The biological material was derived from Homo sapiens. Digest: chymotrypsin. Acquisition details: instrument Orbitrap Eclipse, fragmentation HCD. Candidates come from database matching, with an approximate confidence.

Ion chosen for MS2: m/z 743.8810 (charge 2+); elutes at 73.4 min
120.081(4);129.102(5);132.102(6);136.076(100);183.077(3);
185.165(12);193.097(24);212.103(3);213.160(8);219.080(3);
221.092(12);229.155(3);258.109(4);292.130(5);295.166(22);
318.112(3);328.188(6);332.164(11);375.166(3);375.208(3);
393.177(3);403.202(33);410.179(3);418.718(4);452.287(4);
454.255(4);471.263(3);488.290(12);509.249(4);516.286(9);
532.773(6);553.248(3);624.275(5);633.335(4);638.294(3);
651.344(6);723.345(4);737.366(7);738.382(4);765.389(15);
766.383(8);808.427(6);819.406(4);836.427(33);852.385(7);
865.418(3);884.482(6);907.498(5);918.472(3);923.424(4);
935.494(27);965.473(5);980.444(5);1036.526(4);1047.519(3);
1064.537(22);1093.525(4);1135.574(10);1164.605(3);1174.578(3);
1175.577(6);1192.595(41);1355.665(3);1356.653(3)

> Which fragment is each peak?
132.102 is y1 +L, 295.166 is y2 +Y, 213.160 is b2 +VL, 328.188 is b3 +D, 651.344 is b6 +VSH, 765.389 is b7 +N, 836.427 is b8 +A, 418.718 is b8^2, 935.494 is b9 +V, 1064.537 is b10 +E, 532.773 is b10^2, 1135.574 is b11 +A, 1192.595 is b12 +G, 1355.665 is b13 +Y, 633.335 is b6-H2O, 819.406 is b8-NH3, 918.472 is b9-NH3, 1047.519 is b10-NH3, 1174.578 is b12-H2O, 1175.577 is b12-NH3, 185.165 is a2, 808.427 is a8, 907.498 is a9, 1164.605 is a12, 193.097 is GY-CO internal, 221.092 is GY internal, 258.109 is EAG internal, 292.130 is AGY internal, 410.179 is SHNA internal, 136.076 is imm Y

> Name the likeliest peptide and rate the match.
VLDVSHNAVEAGYL, very high, 99%

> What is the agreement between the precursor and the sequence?
Compared with the calculated m/z (743.8805), the error amounts to +0.7 ppm.